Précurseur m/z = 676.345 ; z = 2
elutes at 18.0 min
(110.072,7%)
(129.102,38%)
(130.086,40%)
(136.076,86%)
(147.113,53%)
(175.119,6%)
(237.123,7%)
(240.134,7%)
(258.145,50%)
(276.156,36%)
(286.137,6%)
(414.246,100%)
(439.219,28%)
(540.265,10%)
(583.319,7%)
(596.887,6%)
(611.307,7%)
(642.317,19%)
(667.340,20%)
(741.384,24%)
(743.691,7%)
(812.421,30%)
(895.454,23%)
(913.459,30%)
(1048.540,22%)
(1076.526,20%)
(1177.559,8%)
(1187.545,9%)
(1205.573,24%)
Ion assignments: y(1) +K at 147.113, y(2) +E at 276.156, y(3) +Y at 439.219, y(4) +T at 540.265, y(5) +A at 611.307, y(10)²⁺ at 583.319, b(6) at 642.317, b(7) +V at 741.384, b(8) +A at 812.421, b(9) +T at 913.459, b(10) +Y at 1076.526, b(11) +E at 1205.573, y(1)-H2O at 129.102, y(1)-NH3 at 130.086, y(2)-H2O at 258.145, b(9)-H2O at 895.454, a(10) at 1048.540, parent-H2O²⁺ at 667.340, imm(Y) at 136.076
ID: ADRDIAVATYEK 99%
Mods: none
Matched intensity: 78%
Backbone bonds with an ion: 7 of 11
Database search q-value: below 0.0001
From protein: Outer membrane efflux protein (CCNA_00849, A0A0H3C7Y7)
Protein positions: 363-374
Taxon: Caulobacter vibrioides
Measured neutral mass: 1350.675 Da

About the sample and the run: Sample source (organism): Caulobacter vibrioides. Recorded for this sample: strain: NA1000 derivative; material: cells; extract: anti-FLAG co-immunoprecipitation after formaldehyde crosslinking. Digest: trypsin. Instrument: Q Exactive Plus, HCD.